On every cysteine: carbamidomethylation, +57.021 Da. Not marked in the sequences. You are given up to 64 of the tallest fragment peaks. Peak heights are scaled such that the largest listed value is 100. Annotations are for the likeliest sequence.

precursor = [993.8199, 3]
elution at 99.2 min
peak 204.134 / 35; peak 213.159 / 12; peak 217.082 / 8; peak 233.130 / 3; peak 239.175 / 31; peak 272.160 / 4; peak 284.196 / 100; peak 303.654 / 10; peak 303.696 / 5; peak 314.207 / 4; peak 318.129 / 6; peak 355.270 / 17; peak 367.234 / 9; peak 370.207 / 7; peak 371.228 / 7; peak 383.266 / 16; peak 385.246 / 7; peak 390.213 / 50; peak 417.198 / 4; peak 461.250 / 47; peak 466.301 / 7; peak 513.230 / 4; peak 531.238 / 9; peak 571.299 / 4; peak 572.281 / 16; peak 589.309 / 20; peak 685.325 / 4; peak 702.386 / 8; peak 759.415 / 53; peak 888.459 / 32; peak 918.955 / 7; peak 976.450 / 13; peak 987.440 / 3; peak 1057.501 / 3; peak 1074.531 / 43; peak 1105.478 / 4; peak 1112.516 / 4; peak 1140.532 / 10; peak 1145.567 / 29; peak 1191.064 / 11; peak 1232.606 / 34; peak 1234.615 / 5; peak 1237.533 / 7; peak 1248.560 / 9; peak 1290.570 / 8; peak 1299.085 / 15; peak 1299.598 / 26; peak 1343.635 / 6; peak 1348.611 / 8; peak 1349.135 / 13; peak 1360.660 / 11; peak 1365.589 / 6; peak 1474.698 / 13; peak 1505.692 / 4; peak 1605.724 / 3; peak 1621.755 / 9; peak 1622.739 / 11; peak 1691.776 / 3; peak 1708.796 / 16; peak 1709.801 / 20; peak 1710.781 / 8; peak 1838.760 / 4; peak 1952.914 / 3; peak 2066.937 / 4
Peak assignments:
mz,ion
204.134,y2
213.159,internal IV
217.082,internal TD
284.196,b3
314.207,internal IVT
318.129,internal TDT
355.270,a4
370.207,internal GLQA
383.266,b4
385.246,internal AIVT
390.213,y3
417.198,internal VTDT
461.250,y4
466.301,b5-H2O
572.281,y5-NH3
589.309,y5
702.386,y6
759.415,y7
888.459,y8
918.955,y16^2
976.450,y17^2
1057.501,y9-NH3
1074.531,y9
1140.532,y21^2
1145.567,y10
1191.064,y22^2
1232.606,y11
1248.560,y23^2
1290.570,y24-NH3^2
1299.085,y24^2
1299.598,y24^2 iso1
1343.635,y12-NH3
1348.611,y25^2
1360.660,y12
1474.698,y13
1621.755,y14
1691.776,y15-NH3
1708.796,y15
1709.801,y15 iso1
2066.937,y18
Shortlist: {"VAIVTDTGGVDDKSFNQSAWEGLQAWGK": "98%"}
Elemental formula: C132H199N35O44
Precursor error: -1.1 ppm
Backbone bonds with an ion: 22 of 27
Source protein: BMP family protein (lpp, Q4U3W7)
Position in protein: 38-65
Taxon: Streptococcus mutans
Neutral mass: 2978.438 Da

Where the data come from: The sample originates from Streptococcus mutans serotype C. Sample conditions: material: cytoplasmic membrane; medium: Terleckyj defined medium; genotype: wild type. The digesting enzyme was trypsin. MS instrument: Q Exactive HF.